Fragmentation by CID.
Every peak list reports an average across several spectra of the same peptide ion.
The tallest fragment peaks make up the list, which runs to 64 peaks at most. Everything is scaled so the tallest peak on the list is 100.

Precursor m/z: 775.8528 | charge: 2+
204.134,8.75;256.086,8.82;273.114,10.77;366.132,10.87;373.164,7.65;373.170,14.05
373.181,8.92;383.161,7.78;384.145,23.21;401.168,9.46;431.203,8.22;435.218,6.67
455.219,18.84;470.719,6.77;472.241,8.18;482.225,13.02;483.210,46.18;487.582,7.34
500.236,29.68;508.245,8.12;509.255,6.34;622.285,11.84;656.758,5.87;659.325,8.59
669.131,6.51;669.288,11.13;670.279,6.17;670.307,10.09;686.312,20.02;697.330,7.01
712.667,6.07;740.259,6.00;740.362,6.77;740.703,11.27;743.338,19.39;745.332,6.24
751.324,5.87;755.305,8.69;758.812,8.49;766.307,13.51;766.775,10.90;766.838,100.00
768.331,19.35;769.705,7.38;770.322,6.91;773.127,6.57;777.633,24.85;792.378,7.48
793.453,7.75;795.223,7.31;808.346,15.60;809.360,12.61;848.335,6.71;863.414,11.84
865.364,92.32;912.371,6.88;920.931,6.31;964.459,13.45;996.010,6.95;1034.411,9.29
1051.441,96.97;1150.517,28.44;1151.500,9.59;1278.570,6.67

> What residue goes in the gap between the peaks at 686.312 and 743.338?
Observed 57.026, residue mass 57.021, matched to glycine (G).

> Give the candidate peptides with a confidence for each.
QGSQVWGGENGFER, near certain

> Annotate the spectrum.
256.086 b3-NH3, 273.114 b3, 373.181 a4, 383.161 b4-H2O, 384.145 b4-NH3, 401.168 b4, 472.241 a5, 482.225 b5-H2O, 483.210 b5-NH3, 500.236 b5, 508.245 y4, 622.285 y5, 669.288 b6-NH3, 686.312 b6, 743.338 b7, 751.324 y6, 766.838 p-H2O++, 808.346 y7, 809.360 y7 iso1, 848.335 y8-NH3, 865.364 y8, 912.371 b9-NH3, 1034.411 y9-NH3, 1051.441 y9, 1150.517 y10, 1278.570 y11

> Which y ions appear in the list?
y4, y5, y6, y7, y8, y9, y10 and y11.

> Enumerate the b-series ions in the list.
b3, b4, b5, b6 and b7.

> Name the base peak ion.
That's p-H2O++ at m/z 766.838, in other words the whole peptide after loss of water.

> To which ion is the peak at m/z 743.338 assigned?
The peak at m/z 743.338 comes from b7, that is, the first 7 residues (QGSQVWG), charge 1+.